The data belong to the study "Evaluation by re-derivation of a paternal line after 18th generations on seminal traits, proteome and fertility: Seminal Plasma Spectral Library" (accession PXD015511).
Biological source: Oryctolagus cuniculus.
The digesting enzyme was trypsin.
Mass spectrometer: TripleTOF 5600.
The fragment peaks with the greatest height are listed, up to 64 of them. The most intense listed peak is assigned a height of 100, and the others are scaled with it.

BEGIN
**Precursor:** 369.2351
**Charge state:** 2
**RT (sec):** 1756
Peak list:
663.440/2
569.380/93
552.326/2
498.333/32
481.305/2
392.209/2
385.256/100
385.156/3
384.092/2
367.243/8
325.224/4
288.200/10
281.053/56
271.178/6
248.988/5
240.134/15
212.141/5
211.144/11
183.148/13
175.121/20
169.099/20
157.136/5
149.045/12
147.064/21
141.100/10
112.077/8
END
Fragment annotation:
  385.256 y3
  569.380 y5
  498.333 y4
  169.099 b2
  175.121 y1
  240.134 b3
  183.148 internal-LP-CO
  211.144 internal-LP
  288.200 y2
  141.100 a2
  367.243 y3-H2O
  271.178 y2-NH3
  212.141 a3
  481.305 y4-NH3
Possible peptides: {"APALPLR": 0.99}
Modifications: none
Calculated mass: 736.4596 Da
Error: -5.3 ppm
Explained intensity: 74%
Backbone bonds with an ion: 5 of 6
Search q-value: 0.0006
Neutral mass: 736.456 Da
Stretches of unproven order: A1-P2